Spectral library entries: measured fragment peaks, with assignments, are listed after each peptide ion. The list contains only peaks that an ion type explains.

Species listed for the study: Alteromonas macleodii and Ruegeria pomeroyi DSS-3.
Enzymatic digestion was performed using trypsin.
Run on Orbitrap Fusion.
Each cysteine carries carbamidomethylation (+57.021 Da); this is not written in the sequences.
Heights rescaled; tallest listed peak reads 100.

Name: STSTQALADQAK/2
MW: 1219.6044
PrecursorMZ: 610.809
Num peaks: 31
161.092 46 a2+
171.076 55 b2-H2O+
185.128 7 int AL
189.087 58 b2+
200.103 8 int QA
212.103 18 int TQ-H2O
218.150 20 y2+
230.114 17 int TQ
244.093 7 int DQ
258.109 34 b3-H2O+
299.135 13 int STQ-H2O
301.151 8 int TQA
315.130 19 int ADQ
317.145 10 int STQ
328.198 14 y3-H2O+
329.181 21 y3-NH3+
346.208 26 y3+
359.156 19 b4-H2O+
386.167 10 int ADQA
388.181 11 int STQA
413.725 12 y8-H2O++
461.236 40 y4+
532.273 72 y5+
645.357 67 y6+
716.393 100 y7+
826.444 7 y8-H2O+
827.428 33 y8-NH3+
844.453 24 y8+
857.402 7 b9-H2O+
945.498 22 y9+
1032.531 34 y10+
Probability: 0.99